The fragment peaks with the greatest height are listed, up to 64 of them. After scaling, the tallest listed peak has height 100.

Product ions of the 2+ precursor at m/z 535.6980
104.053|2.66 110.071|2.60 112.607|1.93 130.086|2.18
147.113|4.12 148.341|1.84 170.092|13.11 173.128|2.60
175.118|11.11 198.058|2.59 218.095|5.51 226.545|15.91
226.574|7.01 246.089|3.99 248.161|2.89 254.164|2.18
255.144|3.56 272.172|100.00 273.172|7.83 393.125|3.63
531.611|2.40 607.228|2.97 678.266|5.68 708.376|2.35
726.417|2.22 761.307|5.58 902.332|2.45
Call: NMM[+15.9949]AAC[+45.9877]DPR (confident)
PTMs: oxidation on M3 and methylthio (MMTS) blocking on C6
Cleavages seen: 5 of 8
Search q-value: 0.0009
Labelled peaks:
- 175.12: y1 +R
- 272.17: y2 +P
- 607.23: y5 +AC[+45.9877]D
- 678.27: y6 +A
- 246.09: b2 +NM
- 393.13: b3 +M[+15.9949]
- 255.14: y2-NH3
- 761.31: y7-CH4SO
- 218.10: a2
- 104.05: Imm-M

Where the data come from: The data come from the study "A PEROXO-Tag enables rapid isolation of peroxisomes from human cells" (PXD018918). Sample from Homo sapiens. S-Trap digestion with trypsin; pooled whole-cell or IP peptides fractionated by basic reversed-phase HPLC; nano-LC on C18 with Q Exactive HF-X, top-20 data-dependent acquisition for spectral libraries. Sample details: strain: HEK293T; material: whole-cell lysate; extract: none (whole-cell digest); pool: Control-PEROXO and HA-PEROXO cells combined, high pH fractionated. Peptides were produced with trypsin as the protease. The measurements were made on Q Exactive HF-X.